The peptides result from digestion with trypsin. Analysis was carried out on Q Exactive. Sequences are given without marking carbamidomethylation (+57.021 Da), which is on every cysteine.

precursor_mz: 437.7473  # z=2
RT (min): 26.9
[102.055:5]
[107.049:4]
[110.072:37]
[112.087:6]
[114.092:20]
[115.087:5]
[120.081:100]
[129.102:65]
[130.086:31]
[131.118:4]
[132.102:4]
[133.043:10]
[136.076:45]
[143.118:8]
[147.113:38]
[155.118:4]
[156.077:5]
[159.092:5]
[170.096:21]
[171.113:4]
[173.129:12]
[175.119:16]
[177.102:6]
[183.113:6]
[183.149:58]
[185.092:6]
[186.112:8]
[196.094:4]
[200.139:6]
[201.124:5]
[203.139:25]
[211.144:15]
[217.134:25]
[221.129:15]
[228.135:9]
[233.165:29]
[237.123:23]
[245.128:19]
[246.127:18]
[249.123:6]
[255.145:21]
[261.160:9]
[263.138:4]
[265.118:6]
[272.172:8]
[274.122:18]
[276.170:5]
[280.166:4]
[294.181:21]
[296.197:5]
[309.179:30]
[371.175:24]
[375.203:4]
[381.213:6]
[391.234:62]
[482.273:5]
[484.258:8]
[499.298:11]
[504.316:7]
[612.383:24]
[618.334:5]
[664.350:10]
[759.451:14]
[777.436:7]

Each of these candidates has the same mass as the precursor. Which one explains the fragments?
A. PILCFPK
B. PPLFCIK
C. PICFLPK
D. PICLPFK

PICLPFK (D). Series b and y, matched ions: 6 for A, 2 for B, 6 for C and 9 for D.

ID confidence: 0.99
Fragment matches: 147.113: y1, 294.181: y2, 391.234: y3, 504.316: y4, 664.350: y5, 777.436: y6, 211.144: b2, 371.175: b3, 484.258: b4, 129.102: y1-18, 130.086: y1-17, 276.170: y2-18, 183.149: a2, 120.081: F immonium, 133.043: C(cam) immonium